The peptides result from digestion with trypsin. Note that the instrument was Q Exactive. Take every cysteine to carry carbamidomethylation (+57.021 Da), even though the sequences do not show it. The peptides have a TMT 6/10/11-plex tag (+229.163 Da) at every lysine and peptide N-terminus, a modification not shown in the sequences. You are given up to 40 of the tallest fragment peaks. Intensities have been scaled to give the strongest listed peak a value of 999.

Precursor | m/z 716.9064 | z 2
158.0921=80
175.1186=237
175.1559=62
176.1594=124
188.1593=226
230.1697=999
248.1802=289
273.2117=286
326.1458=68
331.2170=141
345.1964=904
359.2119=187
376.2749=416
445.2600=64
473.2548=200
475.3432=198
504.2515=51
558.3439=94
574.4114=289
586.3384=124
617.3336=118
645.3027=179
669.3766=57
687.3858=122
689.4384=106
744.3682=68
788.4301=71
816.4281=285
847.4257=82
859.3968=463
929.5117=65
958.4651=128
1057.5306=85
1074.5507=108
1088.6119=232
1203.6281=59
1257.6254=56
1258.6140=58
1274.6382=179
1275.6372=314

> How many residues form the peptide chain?
It contains 10 residues.

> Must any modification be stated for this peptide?
Yes, record deamidation on N1.

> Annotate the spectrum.
  230.1697 intact tag
  345.1964 b1
  376.2749 y1
  475.3432 y2
  574.4114 y3
  645.3027 b5
  689.4384 y4
  744.3682 b6
  859.3968 b7
  958.4651 b8
  1057.5306 b9
  1088.6119 y9

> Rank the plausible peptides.
N[+0.9840]GGGEVDVVK
Chance of being right: 0.99
Runners-up: none

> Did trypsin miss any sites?
There are none.

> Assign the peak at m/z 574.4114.
The ion observed at m/z 574.4114 is y3. It represents the last 3 residues (VVK), charge 1+.

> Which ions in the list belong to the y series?
y1, y2, y3, y4 and y9.

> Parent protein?
N-myc-interactor (NMI, Q13287), residues 285 to 294.